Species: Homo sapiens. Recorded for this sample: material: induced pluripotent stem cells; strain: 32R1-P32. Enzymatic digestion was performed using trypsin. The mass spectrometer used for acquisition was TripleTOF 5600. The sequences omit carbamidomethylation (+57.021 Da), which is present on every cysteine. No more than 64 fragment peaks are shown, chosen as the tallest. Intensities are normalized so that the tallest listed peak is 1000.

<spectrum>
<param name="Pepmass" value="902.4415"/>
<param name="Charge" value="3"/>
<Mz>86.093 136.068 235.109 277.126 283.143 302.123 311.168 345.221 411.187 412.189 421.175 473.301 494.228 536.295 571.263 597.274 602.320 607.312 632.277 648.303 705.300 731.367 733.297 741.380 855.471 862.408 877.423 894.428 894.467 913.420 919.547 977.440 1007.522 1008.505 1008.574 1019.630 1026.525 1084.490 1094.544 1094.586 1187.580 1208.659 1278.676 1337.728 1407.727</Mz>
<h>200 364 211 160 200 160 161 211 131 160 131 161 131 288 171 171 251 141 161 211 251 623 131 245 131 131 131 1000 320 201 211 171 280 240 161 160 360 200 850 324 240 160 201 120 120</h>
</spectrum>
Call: YFTQGNCVNLTEALSLYEEQLGR 90%
PTMs: only the fixed ones
Monoisotopic mass: 2704.2803 Da
Explained intensity: 38%
Bond coverage: 10 of 22
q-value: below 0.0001
Species: Homo sapiens
Neutral mass: 2704.303 Da
Fragment ions: a2 (283.143), y3 (345.221), b3 (412.189), b5 (597.274), y5 (602.320), y6 (731.367), y7 (894.428), y8 (1007.522), y9 (1094.544), y11 (1278.676), y12 (1407.727)